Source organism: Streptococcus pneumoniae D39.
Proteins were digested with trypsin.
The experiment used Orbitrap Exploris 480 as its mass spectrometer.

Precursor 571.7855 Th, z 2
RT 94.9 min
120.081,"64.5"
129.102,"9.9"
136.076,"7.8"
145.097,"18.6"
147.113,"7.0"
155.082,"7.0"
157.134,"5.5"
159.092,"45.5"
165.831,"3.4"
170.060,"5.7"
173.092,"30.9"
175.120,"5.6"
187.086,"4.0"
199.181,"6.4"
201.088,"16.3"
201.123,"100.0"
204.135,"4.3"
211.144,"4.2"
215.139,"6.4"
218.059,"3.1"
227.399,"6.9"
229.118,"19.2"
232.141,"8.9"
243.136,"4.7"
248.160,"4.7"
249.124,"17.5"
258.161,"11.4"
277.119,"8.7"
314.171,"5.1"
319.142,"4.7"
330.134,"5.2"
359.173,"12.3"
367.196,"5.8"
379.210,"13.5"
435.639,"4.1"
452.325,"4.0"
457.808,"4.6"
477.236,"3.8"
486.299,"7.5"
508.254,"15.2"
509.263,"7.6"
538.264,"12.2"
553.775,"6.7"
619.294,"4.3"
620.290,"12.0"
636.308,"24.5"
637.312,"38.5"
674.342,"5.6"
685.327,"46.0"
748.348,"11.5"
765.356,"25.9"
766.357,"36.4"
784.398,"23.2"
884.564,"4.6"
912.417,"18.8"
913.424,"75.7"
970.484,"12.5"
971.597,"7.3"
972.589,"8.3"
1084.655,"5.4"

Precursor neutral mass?
Result 1141.556 Da; calc: (m/z − 1.00728) × 2.

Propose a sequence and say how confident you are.
1) TAWVFGNYGK [secure]

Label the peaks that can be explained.
147.113 y(1)+; 204.135 y(2)+; 367.196 y(3)+; 538.264 y(5)+; 685.327 y(6)+; 784.398 y(7)+; 970.484 y(8)+; 173.092 b(2)+; 359.173 b(3)+; 129.102 y(1)-H2O+; 477.236 y(8)-NH3++; 155.082 b(2)-H2O+; 145.097 a(2)+; 319.142 FGN internal; 120.081 imm. F; 136.076 imm. Y; 159.092 imm. W
Probable co-eluting peptide: DIFEQEFGR [z=2] - 175.120 y(1)+; 229.118 b(2)+; 232.141 y(2)+; 379.210 y(3)+; 508.254 y(4)+; 636.308 y(5)+; 765.356 y(6)+; 912.417 y(7)+